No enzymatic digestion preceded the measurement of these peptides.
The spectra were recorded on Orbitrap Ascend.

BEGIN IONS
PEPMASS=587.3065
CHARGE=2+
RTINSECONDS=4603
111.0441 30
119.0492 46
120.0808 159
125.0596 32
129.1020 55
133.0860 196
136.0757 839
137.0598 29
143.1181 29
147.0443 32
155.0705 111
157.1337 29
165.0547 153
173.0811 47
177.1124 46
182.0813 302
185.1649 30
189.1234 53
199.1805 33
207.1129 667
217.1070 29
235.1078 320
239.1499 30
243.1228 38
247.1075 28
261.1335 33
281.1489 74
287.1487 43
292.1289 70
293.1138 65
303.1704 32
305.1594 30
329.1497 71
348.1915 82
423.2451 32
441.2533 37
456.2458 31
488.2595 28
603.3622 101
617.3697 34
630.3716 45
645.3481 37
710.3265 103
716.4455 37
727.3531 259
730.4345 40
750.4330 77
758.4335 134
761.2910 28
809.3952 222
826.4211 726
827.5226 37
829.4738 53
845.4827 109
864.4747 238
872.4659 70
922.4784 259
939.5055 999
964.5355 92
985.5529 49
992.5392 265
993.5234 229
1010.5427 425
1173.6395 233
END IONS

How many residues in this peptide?
The peptide is 9 residues long.

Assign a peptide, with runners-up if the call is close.
YAIVRFNQY 99%

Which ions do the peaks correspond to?
939.5055 [y7] | 136.0757 [Y immonium] | 826.4211 [y6] | 207.1129 [a2] | 1010.5427 [y8] | 235.1078 [b2] | 182.0813 [y1] | 992.5392 [b8] | 727.3531 [y5] | 922.4784 [y7-NH3] | 864.4747 [b7] | 993.5234 [y8-NH3] | 809.3952 [y6-NH3] | 120.0808 [F immonium] | 710.3265 [y5-NH3] | 603.3622 [b5] | 964.5355 [a8] | 348.1915 [b3] | 750.4330 [b6] | 292.1289 [y2-H2O] | 293.1138 [y2-NH3] | 488.2595 [b8-NH3(2+)]

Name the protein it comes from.
Ethanolamine kinase 1 (ETNK1, Q9HBU6), residues 430 to 438.

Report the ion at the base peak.
The ion y7 accounts for m/z 939.5055: the last 7 residues (IVRFNQY), charge 1+.

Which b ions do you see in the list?
b2, b3, b5, b6, b7 and b8.

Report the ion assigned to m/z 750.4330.
m/z 750.4330: b6, the first 6 residues (YAIVRF), charge 1+.